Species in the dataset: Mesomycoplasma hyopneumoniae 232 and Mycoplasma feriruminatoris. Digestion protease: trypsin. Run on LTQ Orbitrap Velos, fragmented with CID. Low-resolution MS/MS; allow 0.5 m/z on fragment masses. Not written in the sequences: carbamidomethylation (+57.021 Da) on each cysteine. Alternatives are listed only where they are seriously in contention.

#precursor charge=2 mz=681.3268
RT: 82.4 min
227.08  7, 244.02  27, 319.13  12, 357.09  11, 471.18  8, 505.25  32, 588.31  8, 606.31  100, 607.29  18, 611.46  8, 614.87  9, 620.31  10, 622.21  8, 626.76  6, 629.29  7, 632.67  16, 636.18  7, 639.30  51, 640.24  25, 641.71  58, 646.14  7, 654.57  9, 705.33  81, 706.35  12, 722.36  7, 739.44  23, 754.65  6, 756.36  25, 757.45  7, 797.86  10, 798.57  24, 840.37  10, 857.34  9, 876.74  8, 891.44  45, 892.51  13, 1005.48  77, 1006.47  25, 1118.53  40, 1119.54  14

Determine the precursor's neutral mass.
The value is 1360.639 Da, the product of (m/z − 1.00728) and 2.

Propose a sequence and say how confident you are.
DQINWVTWDGK
Chance of being right: 0.99

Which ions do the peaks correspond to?
319.13: y3
505.25: y4
606.31: y5
705.33: y6
891.44: y7
1005.48: y8
1118.53: y9
244.02: b2
357.09: b3
471.18: b4
756.36: b6
857.34: b7
588.31: y5-H2O
614.87: y10-H2O++
227.08: b2-NH3
639.30: b5-H2O
840.37: b7-NH3
629.29: a5
607.29: y5 13C
706.35: y6 13C
757.45: b6 13C
892.51: y7 13C
1006.47: y8 13C
1119.54: y9 13C

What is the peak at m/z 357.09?
For m/z 357.09, the assignment is b3: the first 3 residues (DQI), charge 1+.

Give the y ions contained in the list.
y3, y4, y5, y6, y7, y8 and y9.

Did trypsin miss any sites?
Zero missed sites.